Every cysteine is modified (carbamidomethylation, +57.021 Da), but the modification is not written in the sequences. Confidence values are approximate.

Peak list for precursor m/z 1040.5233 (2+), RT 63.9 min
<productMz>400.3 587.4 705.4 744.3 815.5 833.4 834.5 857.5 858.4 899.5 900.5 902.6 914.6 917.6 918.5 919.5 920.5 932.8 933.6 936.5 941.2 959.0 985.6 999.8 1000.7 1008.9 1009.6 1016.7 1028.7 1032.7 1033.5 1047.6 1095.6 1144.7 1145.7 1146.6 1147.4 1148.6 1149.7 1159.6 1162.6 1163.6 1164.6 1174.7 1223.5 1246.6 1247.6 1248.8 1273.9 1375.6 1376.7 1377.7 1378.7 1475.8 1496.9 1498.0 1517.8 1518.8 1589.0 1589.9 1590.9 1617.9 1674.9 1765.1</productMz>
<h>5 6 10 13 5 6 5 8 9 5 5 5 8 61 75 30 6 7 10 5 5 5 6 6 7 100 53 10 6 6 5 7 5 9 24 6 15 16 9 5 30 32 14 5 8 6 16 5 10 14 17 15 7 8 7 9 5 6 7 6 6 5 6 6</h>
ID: YTGGILVEVTEPPAGGMPYK as its M+1 isotope
Estimated confidence: strong
Mods: none
Calculated monoisotopic mass: 2078.0394 Da
Matched intensity: 20%
Backbone bonds with an ion: 4 of 19
Annotated peaks: 587.4 [b(6)-H2O], 705.4 [y(7)-H2O], 815.5 [b(8)-H2O], 833.4 [b(8)], 914.6 [b(9)-H2O], 917.6 [y(9)], 1144.7 [b(11)-H2O], 1147.4 [y(11)], 1162.6 [b(11)], 1246.6 [y(12)], 1375.6 [y(13)]

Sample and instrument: Organism: Cutibacterium granulosum DSM 20700. enzyme=trypsin. The instrument in this experiment was Orbitrap Fusion Lumos; ions were fragmented by CID. Expect fragment mass errors of up to 0.5 m/z.